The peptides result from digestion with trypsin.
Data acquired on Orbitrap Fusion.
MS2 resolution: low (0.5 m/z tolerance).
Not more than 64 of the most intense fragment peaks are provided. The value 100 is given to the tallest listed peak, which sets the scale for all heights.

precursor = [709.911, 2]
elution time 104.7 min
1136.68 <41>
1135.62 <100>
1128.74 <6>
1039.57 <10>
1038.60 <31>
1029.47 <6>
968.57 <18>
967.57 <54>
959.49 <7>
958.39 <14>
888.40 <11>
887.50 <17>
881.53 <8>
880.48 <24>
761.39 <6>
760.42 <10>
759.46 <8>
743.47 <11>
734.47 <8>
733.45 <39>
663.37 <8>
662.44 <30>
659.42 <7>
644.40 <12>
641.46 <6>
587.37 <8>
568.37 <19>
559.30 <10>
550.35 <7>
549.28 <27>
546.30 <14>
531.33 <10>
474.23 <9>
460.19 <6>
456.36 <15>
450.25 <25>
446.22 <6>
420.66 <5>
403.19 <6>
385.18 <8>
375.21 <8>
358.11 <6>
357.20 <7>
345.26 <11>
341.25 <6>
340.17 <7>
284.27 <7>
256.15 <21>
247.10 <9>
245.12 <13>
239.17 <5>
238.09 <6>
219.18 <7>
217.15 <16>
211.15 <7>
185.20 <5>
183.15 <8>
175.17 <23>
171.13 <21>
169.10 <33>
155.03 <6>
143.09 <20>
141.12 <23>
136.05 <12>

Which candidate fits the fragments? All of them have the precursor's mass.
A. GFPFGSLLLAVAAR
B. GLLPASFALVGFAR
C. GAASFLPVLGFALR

Choose B, GLLPASFALVGFAR.

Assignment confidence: very strong
Interpreted peaks: a2 = 143.09 | b2 = 171.13 | y1 = 175.17 | a3 = 256.15 | b3 = 284.27 | y3-H2O = 375.21 | y4 = 450.25 | y5-H2O = 531.33 | y5 = 549.28 | y5 iso1 = 550.35 | y11-H2O++ = 559.30 | y11++ = 568.37 | y6-H2O = 644.40 | y6 = 662.44 | y6 iso1 = 663.37 | y7 = 733.45 | y7 iso1 = 734.47 | y8 = 880.48 | y8 iso1 = 881.53 | y9 = 967.57 | y9 iso1 = 968.57 | y10 = 1038.60 | y10 iso1 = 1039.57 | y11 = 1135.62 | y11 iso1 = 1136.68